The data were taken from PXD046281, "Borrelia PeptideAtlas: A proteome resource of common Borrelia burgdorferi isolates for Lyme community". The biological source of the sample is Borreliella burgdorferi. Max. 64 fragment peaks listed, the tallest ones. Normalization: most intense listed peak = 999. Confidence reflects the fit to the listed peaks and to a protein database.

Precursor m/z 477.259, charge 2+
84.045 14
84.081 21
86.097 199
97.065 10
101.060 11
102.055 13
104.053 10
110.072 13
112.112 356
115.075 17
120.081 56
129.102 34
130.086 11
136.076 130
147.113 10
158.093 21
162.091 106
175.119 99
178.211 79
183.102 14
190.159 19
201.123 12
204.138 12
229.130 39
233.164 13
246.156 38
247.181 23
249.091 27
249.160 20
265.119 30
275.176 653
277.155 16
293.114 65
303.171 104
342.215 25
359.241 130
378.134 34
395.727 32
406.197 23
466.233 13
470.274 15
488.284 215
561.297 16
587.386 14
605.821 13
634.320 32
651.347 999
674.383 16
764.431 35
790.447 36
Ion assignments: 84.045 [E-H2O immonium]; 86.097 [L/I immonium]; 102.055 [E immonium]; 158.093 [y1-NH3]; 175.119 [y1]; 229.130 [y2-NH3]; 246.156 [y2]; 342.215 [y3-NH3]; 359.241 [y3]; 466.233 [b4]; 470.274 [y4-H2O]; 488.284 [y4]
Assignment: (ac)-E(pyro)QAIEIAR (confidence 99%)
PTMs: acetylation on the N-terminus and cyclisation to pyroglutamate on E1 | Intensity explained: 21% | Cleavages seen: 4 of 7 | Observed mass: 952.503 Da